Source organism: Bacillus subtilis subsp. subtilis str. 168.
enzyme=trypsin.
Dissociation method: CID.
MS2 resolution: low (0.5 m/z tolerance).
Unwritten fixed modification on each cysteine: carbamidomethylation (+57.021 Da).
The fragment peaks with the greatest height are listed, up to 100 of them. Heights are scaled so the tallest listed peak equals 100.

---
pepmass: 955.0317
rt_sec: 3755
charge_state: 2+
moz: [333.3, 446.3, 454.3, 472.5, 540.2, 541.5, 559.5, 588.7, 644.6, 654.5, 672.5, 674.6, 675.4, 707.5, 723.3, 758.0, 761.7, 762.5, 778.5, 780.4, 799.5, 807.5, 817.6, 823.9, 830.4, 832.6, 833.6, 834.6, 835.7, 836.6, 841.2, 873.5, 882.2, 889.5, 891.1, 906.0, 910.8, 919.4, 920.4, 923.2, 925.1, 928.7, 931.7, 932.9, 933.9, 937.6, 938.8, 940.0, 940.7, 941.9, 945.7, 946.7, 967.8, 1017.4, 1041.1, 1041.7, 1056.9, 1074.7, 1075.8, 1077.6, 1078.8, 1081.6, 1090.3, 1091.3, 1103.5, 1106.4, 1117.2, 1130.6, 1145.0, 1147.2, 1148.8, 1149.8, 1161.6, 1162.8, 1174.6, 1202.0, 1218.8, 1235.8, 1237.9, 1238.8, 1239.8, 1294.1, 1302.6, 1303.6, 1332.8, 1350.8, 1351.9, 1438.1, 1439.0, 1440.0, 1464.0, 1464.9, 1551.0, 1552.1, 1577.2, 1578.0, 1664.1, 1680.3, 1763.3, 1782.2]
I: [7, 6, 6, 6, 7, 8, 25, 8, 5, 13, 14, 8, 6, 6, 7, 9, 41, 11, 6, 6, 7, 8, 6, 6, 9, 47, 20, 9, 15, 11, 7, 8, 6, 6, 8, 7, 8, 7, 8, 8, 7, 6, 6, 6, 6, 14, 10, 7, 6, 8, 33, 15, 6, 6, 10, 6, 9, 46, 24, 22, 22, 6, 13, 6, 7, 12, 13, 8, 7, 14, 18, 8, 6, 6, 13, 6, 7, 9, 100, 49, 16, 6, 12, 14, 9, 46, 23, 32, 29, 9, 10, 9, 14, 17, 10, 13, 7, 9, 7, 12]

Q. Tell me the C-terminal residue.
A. K, lysine.

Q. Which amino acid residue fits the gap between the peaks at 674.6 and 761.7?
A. A residue mass of 87.0, that of serine (S), matches the observed gap of 87.1.

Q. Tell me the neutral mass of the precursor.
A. Taking the proton mass 1.00728 off the m/z and then multiplying by 2 gives 1908.049 Da.

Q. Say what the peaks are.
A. y3 333.3; y6 674.6; y7 761.7; y8 832.6; y9 945.7; y10 1074.7; y11 1237.9; y13 1438.1; y14 1551.0; y16²⁺ 891.1; b4 472.5; b6 672.5; b7 835.7; b10 1148.8; b11 1235.8; b13 1464.0; b15 1664.1; y9-NH3 928.7; b4-H2O 454.3; b6-H2O 654.5; b7-H2O 817.6; b11-NH3 1218.8; b12-H2O 1332.8; a6 644.6; a7 807.5; y5-H2O or b5-H2O 541.5; b5 or y5 559.5; y12 or b12 1350.8; y7+i 762.5; y8+i 833.6; y9+i 946.7; y10+i 1075.8; b10+i 1149.8; y11+i 1238.8; y13+i 1439.0; b13+i 1464.9

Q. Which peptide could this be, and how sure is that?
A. KTELSIYELASDILSVK
P(correct): 99%
Runners-up: none found

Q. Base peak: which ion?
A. m/z 1237.9, ion y11, the last 11 residues (YELASDILSVK), charge 1+.

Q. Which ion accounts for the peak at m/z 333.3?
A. m/z 333.3 corresponds to y3, i.e. the last 3 residues (SVK), charge 1+.

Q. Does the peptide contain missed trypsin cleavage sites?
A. The sequence shows 1: after K1.

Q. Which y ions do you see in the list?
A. y3, y6, y7, y8, y9, y10, y11, y13, y14 and y16.